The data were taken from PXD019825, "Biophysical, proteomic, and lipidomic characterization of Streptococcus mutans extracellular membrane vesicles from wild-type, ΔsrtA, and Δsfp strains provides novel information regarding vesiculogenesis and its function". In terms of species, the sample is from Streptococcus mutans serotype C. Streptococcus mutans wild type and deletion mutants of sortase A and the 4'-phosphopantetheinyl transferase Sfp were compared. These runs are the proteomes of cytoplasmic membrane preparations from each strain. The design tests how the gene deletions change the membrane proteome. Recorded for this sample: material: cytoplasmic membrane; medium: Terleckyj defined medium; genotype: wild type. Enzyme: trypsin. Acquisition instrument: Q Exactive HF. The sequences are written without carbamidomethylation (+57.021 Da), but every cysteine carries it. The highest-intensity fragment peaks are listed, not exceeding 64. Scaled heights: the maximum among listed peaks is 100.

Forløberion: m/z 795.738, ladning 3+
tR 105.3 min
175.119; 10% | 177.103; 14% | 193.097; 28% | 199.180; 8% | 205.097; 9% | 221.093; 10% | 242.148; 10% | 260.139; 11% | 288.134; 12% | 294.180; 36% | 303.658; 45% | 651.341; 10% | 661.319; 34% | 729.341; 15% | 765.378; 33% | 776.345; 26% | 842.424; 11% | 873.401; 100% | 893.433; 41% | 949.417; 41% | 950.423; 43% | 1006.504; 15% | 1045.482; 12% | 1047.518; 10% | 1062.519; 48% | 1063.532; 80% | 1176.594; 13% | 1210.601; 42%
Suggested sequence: GYIDKENELIFGIQNDELFK
Confidence: high
Theoretical neutral mass: 2384.1900 Da | Matched intensity: 61% | Cleavages seen: 10 of 19 | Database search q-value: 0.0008 | Order taken from the database: G1-Y2, I3-E8, D16-L18, F19-K20
Peak labels: 294.180 -> y2+, 651.341 -> y5+, 765.378 -> y6+, 893.433 -> y7+, 1006.504 -> y8+, 1063.532 -> y9+, 1210.601 -> y10+, 221.093 -> b2+, 949.417 -> b8+, 1062.519 -> b9+, 1045.482 -> b9-NH3+, 193.097 -> a2+, 177.103 -> internal-FG-CO, 205.097 -> internal-FG, 242.148 -> internal-IQ, 950.423 -> b8+ isotope